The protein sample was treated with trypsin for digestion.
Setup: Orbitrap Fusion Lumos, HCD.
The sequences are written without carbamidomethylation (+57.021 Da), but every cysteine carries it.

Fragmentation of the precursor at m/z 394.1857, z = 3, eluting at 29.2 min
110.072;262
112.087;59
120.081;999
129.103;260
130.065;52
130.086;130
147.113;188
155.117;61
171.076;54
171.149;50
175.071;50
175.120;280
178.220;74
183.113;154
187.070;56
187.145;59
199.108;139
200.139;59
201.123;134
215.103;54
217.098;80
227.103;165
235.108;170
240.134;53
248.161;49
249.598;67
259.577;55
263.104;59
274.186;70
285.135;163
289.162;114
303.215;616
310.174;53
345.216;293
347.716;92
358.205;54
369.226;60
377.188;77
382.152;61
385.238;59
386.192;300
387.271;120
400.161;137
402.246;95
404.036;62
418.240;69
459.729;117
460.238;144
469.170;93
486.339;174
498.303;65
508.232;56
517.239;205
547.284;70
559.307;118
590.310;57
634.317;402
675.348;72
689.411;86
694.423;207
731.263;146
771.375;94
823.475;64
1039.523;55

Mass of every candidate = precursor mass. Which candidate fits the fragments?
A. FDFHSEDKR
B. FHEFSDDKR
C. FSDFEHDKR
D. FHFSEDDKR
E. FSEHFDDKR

It's A: FDFHSEDKR. Matched b and y fragment ions: 11 for A, 6 for B, 6 for C, 6 for D and 6 for E.

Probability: 99%
Explained peaks:
mz,ion
110.072,imm H
112.087,imm R-NH3
120.081,imm F
175.120,y1
235.108,a2
263.104,b2
285.135,int. FH
303.215,y2
377.188,y6-H2O^2+
382.152,b6^2+
386.192,y6^2+
400.161,int. DFH
418.240,y3
459.729,y7^2+
469.170,int. HSED
508.232,y8-H2O^2+
517.239,y8^2+
547.284,y4
634.317,y5
771.375,y6